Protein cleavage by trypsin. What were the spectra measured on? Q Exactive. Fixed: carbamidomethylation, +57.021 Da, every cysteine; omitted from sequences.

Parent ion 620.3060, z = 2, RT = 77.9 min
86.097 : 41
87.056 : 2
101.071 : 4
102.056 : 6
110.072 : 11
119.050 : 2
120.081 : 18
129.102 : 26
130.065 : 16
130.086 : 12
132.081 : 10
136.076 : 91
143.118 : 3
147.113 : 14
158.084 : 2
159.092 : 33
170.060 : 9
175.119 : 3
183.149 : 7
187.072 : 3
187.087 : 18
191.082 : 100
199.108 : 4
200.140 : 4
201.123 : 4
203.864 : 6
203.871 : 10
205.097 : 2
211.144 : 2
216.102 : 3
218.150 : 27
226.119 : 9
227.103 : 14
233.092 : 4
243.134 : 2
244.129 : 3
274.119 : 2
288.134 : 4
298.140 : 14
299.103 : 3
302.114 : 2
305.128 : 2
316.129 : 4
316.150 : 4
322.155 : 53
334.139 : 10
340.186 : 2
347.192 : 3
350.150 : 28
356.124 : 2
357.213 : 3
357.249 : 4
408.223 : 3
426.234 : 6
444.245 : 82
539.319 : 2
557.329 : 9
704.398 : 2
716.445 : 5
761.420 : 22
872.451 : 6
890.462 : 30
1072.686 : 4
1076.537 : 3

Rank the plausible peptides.
YWEGFLPEAK (prob. 0.99)

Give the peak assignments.
Imm-L/I = 86.097, Imm-E = 102.056, Imm-F = 120.081, y1-H2O = 129.102, y1-NH3 = 130.086, Imm-Y = 136.076, y1 = 147.113, Imm-W = 159.092, int. LP-CO = 183.149, int. EG = 187.072, int. PE-CO = 199.108, y2-H2O = 200.140, y2-NH3 = 201.123, int. GF = 205.097, int. LP = 211.144, y2 = 218.150, int. PE = 227.103, int. WE-CO = 288.134, int. PEA = 298.140, int. WE = 316.129, a2 = 322.155, int. EGF = 334.139, int. LPE = 340.186, y3 = 347.192, b2 = 350.150, y4-H2O = 426.234, y4 = 444.245, y5-H2O = 539.319, y5 = 557.329, y6 = 704.398, y7 = 761.420, y8-H2O = 872.451, y8 = 890.462, y9 = 1076.537

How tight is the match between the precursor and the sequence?
Calculated m/z: 620.3059; error: +0.2 ppm.

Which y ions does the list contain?
y1, y2, y3, y4, y5, y6, y7, y8 and y9.

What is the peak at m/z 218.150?
The peak at m/z 218.150 belongs to y2, i.e. the last 2 residues (AK), charge 1+.

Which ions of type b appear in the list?
b2.